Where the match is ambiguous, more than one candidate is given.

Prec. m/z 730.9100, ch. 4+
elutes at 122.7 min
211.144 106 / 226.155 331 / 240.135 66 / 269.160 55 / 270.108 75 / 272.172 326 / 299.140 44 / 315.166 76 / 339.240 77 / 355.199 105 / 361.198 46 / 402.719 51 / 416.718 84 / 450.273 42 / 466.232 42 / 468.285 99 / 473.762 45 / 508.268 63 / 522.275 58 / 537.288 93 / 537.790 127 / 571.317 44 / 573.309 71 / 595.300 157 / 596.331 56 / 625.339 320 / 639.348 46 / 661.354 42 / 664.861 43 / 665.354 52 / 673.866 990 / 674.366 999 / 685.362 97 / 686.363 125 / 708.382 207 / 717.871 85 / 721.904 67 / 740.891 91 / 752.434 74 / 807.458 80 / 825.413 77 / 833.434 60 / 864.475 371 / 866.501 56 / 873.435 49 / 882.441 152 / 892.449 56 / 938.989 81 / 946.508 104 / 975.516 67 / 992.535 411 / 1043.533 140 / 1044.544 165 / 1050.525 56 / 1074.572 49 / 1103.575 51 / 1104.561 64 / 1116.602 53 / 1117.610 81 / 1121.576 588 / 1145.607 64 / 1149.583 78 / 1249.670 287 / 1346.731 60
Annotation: y2 361.20; y3 508.27; y4 595.30; y5 708.38; y6 807.46; y7 864.48; y8 992.54; y9 1121.58; y10 1249.67; y10^2 625.34; y11 1346.73; y11^2 673.87; y9-18 1103.58; y11-18^2 664.86; y11-17^2 665.35; b2-17 240.14; b12-18^2 721.90; internal IP 211.14; internal PK 226.16; internal IPK 339.24; internal PKE 355.20; internal IPKE 468.29; internal PKEQGV 639.35; y11^2 13C 674.37
Best candidate: KQYKGIIDC[+57.0215]VVRIPKEQGVLSFWR selected as M+1 (confidence 0.90)
From protein: ADP/ATP translocase 2 (SLC25A5, P05141); Residues: 49-72; Organism: Homo sapiens

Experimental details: The biological source of the sample is Homo sapiens. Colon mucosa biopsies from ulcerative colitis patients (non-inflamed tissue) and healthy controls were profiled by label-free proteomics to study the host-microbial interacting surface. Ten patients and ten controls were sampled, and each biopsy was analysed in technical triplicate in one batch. Recorded for this sample: material: colon mucosa biopsy (sigmoid); clinical group: ulcerative colitis (non-inflamed tissue); method: nanoLC C18, Q Exactive Plus, positive DDA, label-free. The technique used to fragment the peptides was HCD.